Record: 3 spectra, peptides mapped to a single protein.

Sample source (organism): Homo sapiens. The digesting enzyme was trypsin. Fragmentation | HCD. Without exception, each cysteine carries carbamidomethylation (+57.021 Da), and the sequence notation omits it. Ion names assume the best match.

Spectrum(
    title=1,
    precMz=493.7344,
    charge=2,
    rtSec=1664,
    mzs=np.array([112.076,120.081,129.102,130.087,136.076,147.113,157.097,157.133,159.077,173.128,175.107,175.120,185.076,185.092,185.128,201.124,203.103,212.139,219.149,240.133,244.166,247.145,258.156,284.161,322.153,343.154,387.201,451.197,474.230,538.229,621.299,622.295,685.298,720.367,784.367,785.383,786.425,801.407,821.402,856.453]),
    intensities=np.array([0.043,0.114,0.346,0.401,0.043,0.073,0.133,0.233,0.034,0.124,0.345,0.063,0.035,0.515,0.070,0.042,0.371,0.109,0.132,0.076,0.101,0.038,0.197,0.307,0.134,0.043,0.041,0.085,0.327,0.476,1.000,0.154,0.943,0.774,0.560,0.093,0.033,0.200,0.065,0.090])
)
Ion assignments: y1+ +R at 175.120, y2+ +M(+15.99) at 322.153, y3+ +E at 451.197, y4+ +S at 538.229, y5+ +F at 685.298, y5++ at 343.154, y6+ +V at 784.367, b2+ +TT at 203.103, y2-CH4SO+ at 258.156, y3-CH4SO+ at 387.201, y4-CH4SO+ at 474.230, y5-CH4SO+ at 621.299, y6-CH4SO+ at 720.367, b2-H2O+ at 185.092, b3-H2O+ at 284.161, a2+ at 175.107, int. TV-CO at 173.128, int. TV at 201.124, int. VF-CO at 219.149, int. VF at 247.145, immonium F at 120.081
First choice: TTVFSEM(+15.99)R
Certainty: very strong

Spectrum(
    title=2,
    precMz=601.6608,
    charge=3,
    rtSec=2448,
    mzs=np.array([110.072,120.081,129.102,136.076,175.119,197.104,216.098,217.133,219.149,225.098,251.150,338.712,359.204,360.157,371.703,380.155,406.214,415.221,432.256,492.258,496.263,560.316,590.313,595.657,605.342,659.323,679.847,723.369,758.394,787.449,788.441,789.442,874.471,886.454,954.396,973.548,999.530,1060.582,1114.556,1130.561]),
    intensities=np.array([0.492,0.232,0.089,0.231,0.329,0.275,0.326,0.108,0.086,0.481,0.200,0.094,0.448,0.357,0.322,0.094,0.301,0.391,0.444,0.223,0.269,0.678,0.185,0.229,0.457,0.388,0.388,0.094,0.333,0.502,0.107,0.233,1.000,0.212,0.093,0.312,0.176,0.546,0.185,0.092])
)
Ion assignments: y1+ +R at 175.119, y4+ +SAV at 432.256, y5+ +Q at 560.316, y8+ +GGL at 787.449, y9+ +S at 874.471, y10+ +V at 973.548, y11+ +S at 1060.582, y16++ at 789.442, b4+ at 380.155, b12+ at 1130.561, y12-H2O++ at 590.313, parent-H2O+++ at 595.657, int. HS-CO at 197.104, int. QS at 216.098, int. HS at 225.098, int. LH at 251.150, int. PGILHS at 605.342, immonium H at 110.072
First choice: (-17.03)-QNPGILHSVSGGLQSAVR
Certainty: strong

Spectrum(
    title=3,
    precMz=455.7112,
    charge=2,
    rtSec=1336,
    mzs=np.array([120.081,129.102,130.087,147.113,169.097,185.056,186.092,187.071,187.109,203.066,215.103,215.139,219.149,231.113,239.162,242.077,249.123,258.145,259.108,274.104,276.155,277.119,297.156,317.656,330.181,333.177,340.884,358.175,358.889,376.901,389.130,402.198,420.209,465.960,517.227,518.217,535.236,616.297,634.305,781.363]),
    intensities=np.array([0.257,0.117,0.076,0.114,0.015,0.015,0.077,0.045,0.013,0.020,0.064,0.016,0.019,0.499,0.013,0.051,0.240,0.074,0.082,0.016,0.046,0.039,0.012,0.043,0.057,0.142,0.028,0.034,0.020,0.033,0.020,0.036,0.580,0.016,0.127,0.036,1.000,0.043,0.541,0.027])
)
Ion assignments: y1+ +K at 147.113, y2+ +E at 276.155, y3+ +G at 333.177, y4+ +S at 420.209, y5+ +D at 535.236, y6+ +V at 634.305, y6++ at 317.656, b2+ +EF at 277.119, y1-H2O+ at 129.102, y1-NH3+ at 130.087, y2-H2O+ at 258.145, y4-H2O+ at 402.198, y5-H2O+ at 517.227, y6-H2O+ at 616.297, b2-H2O+ at 259.108, b3-H2O+ at 358.175, a2+ at 249.123, int. DS-H2O at 185.056, int. GE at 187.071, int. VD-CO at 187.109, int. DS at 203.066, int. VD at 215.103, int. SGE at 274.104, int. DSGE at 389.130, immonium F at 120.081
First choice: EFVDSGEK
Certainty: very strong

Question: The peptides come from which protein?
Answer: Proto-oncogene Wnt-1 (WNT1, P04628).

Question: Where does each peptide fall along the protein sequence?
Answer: QNPGILHSVSGGLQSAVR (74-91), EFVDSGEK (183-190), TTVFSEMR (208-215).

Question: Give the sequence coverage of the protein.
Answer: 34 of 370 amino acid residues (9%).